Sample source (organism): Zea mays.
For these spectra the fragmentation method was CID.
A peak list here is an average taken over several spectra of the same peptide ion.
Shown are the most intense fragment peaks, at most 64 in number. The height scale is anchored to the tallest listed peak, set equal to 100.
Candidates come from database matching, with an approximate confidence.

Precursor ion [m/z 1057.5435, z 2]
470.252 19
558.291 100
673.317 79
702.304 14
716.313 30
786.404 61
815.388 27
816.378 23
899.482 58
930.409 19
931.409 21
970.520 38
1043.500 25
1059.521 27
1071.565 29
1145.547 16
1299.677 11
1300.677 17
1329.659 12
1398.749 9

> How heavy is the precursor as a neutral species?
2113.072 Da. Working: subtract the proton mass 1.00728 from the m/z, then multiply by 2.

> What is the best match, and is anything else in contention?
LNIEDMVDLTALLDPATGGR (0.99)

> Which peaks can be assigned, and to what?
558.29 → y6
673.32 → y7
786.40 → y8
899.48 → y9
970.52 → y10
716.31 → b6
1071.57 → y11
815.39 → b7
1043.50 → b9
816.38 → b7 iso1
931.41 → b8 iso1
470.25 → b4
930.41 → b8
1300.68 → y13 iso1
1299.68 → y13
1398.75 → y14